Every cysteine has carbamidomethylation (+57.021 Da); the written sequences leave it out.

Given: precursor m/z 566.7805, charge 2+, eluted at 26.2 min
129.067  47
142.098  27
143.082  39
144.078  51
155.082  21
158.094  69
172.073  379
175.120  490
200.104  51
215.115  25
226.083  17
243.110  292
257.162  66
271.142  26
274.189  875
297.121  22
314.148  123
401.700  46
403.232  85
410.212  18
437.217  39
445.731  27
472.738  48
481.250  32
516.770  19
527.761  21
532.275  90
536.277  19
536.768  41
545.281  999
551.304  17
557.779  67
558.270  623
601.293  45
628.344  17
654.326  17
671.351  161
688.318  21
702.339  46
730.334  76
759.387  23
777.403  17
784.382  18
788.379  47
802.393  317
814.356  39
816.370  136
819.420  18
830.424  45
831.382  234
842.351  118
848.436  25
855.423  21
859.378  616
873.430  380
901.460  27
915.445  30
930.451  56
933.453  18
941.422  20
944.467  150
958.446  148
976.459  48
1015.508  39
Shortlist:
1) [Carbamyl]-GAAAMREEVR, probable
Modifications: carbamylation on the N-terminus
Molecular formula: C44H77N17O16S
Calculated monoisotopic mass: 1131.5455 Da
Precursor mass error: +0.8 ppm
Share of listed intensity explained: 76%
Backbone bonds with an ion: 8 of 9
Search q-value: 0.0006
Residues whose order the peaks leave open: M5-R6
Marked peaks:
129.067  47 ?
142.098  27 ?
143.082  39 internal AA
144.078  51 a2
155.082  21 ?
158.094  69 y1-NH3
172.073  379 b2
175.120  490 y1
200.104  51 ?
215.115  25 a3
226.083  17 ?
243.110  292 b3
257.162  66 y2-NH3
271.142  26 ?
274.189  875 y2
297.121  22 ?
314.148  123 b4
401.700  46 y6-NH3 2+
403.232  85 y3
410.212  18 y6 2+
437.217  39 y7-NH3 2+
445.731  27 y7 2+
472.738  48 y8-NH3 2+
481.250  32 y8 2+
516.770  19 y9 2+
527.761  21 ?
532.275  90 y4
536.277  19 ?
536.768  41 ?
545.281  999 ?
551.304  17 ?
557.779  67 p-H2O 2+
558.270  623 p-NH3 2+
601.293  45 b6
628.344  17 ?
654.326  17 ?
671.351  161 y5-NH3
688.318  21 ?
702.339  46 a7
730.334  76 b7
759.387  23 ?
777.403  17 ?
784.382  18 ?
788.379  47 ?
802.393  317 y6-NH3
814.356  39 ?
816.370  136 ?
819.420  18 y6
830.424  45 ?
831.382  234 a8
842.351  118 b8-NH3
848.436  25 ?
855.423  21 ?
859.378  616 b8
873.430  380 y7-NH3
901.460  27 ?
915.445  30 ?
930.451  56 a9
933.453  18 ?
941.422  20 b9-NH3
944.467  150 y8-NH3
958.446  148 b9
976.459  48 ?
1015.508  39 y9-NH3

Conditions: The proteins were cleaved with trypsin. Note that the data were acquired on Orbitrap Exploris 480 with HCD fragmentation.